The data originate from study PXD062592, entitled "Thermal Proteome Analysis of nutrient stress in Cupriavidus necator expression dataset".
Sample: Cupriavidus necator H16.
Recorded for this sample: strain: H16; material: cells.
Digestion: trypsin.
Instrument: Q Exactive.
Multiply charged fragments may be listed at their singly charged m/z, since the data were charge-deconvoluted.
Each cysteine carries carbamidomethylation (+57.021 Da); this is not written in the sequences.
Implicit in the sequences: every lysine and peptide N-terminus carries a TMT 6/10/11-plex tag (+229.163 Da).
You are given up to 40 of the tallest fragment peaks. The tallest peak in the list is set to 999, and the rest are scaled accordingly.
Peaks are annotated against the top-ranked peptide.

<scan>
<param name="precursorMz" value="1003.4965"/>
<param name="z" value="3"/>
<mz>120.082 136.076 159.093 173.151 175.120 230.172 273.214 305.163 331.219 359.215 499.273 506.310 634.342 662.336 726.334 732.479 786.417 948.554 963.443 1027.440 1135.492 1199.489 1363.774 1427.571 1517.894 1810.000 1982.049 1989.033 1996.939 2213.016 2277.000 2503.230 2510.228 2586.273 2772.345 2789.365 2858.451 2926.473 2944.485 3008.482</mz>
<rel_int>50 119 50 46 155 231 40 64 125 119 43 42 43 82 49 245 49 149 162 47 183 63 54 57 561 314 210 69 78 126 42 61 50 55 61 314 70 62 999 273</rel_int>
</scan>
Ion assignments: {"175.120": "y1", "506.310": "y4", "732.479": "y6", "948.554": "y8", "1517.894": "y11", "1810.000": "y13", "1982.049": "y15", "2503.230": "y19", "359.215": "b1", "726.334": "b4", "1027.440": "b6", "1199.489": "b8", "2277.000": "b15", "305.163": "y2-NH3", "2586.273": "y20-CH4SO", "499.273": "b3-CH4SO", "662.336": "b4-CH4SO", "963.443": "b6-CH4SO", "1135.492": "b8-CH4SO", "1996.939": "b13-CH4SO", "2213.016": "b15-CH4SO", "2510.228": "b18-CH4SO", "331.219": "a1", "3008.482": "precursor", "786.417": "internal-PKDTD", "120.082": "imm(F)", "136.076": "imm(Y)", "159.093": "imm(W)", "230.172": "intact tag"}
Putative IDs:
1. EM[Oxidation]GYWDGDYEPKDTDLLALFR (0.99)
Elemental formula: C131[13C]8H204N28[15N]2O42S; Calculated monoisotopic mass: 3007.4679 Da; Mass error: -0.1 ppm; Intensity explained: 68%; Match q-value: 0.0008